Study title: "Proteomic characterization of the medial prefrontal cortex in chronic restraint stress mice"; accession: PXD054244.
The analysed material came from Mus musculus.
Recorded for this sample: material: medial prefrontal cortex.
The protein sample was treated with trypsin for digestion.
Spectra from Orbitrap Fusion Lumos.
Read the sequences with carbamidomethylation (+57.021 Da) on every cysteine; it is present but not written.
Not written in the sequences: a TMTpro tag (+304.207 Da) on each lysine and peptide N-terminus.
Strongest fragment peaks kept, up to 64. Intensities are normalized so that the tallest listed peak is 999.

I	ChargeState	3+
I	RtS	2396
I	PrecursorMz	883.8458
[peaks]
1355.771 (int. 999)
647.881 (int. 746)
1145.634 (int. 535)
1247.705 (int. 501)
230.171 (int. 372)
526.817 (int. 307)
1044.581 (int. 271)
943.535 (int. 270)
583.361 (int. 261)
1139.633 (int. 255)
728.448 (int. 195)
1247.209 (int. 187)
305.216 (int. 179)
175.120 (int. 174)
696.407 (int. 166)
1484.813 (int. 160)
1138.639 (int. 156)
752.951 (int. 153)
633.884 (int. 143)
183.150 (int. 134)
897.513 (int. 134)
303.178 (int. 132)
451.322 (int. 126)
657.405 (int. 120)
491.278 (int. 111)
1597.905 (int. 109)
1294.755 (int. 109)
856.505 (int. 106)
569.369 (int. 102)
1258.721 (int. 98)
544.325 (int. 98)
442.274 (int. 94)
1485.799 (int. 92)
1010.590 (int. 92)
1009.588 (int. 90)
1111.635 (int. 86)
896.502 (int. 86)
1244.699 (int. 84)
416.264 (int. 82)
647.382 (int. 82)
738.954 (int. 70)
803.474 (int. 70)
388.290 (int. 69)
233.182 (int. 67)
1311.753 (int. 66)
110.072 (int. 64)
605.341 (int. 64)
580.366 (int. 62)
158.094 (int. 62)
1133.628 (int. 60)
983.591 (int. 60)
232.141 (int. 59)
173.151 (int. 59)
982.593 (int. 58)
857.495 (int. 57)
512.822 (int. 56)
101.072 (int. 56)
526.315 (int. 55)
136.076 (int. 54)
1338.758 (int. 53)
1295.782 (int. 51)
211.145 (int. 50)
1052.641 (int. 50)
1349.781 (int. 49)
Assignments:
1355.771 y13
647.881 b6++
1145.634 y11
526.817 b4++
1044.581 y10
943.535 y9
583.361 b5++
728.448 y7
305.216 cleaved tag
175.120 y1
696.407 b7++
1484.813 y14
752.951 b8++
183.150 internal-PI-CO
897.513 b11++
303.178 y3
657.405 y6
491.278 b2
1597.905 y15
1294.755 b6
856.505 y8
1258.721 y12
544.325 y5
416.264 y4
803.474 b9++
158.094 y1-NH3
232.141 y2
101.072 Q immonium
1338.758 y13-NH3
211.145 internal-PI
Suggested sequence: GEKELEPITTSQALQIAGR
Certainty: near certain, 99%
Other candidates: none
Precursor error: +6.1 ppm
Share of listed intensity explained: 62%
Cleavages seen: 16 of 18
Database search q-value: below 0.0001
Protein's organism: Mus musculus
Order not fixed by the main ion series: G1-E2, K3-E4